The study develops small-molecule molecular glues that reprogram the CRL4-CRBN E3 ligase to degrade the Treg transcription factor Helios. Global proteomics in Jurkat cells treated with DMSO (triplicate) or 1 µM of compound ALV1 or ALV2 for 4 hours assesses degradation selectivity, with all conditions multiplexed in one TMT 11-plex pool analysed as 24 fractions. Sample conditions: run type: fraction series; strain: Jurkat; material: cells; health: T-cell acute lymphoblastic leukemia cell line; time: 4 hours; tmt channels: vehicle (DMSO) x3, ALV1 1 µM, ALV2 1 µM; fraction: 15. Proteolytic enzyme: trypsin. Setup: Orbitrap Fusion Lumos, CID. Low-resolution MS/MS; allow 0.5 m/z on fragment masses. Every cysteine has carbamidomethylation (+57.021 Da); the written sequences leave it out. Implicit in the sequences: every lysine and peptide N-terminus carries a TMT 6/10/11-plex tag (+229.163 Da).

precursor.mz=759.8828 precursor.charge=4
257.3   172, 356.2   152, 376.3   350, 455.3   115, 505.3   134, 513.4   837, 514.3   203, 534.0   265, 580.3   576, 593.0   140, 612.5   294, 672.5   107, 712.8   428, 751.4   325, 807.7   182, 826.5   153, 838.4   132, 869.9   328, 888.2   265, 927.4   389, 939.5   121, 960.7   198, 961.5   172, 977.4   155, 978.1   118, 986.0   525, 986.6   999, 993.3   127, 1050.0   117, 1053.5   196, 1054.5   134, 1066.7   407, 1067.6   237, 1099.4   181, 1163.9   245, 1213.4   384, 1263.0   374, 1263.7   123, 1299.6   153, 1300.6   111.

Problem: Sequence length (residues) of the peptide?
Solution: 20 residues in total.

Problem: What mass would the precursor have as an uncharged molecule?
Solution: In daltons, 3035.502, from (m/z − 1.00728) × 4.

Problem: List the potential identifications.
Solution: CDMDSTNMDSNLKPEEVVHK
Probability: 0.99

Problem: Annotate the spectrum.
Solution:
257.3: y2^2
356.2: y4^2
376.3: y1
505.3: b2
513.4: y2
514.3: y2 isotope
534.0: y7^2
580.3: y11^3
593.0: b8^2
612.5: y3
712.8: y8^2
751.4: b4
807.7: b12^2
826.5: y10^2
838.4: b5
869.9: y11^2
927.4: y12^2
939.5: b6
986.0: b13^2
1050.0: y14^2
1053.5: b7
1054.5: b7 isotope
1066.7: y7
1067.6: y7 isotope
1099.4: b15^2
1163.9: b16^2
1213.4: b17^2
1263.0: b18^2
1299.6: b9
1300.6: b9 isotope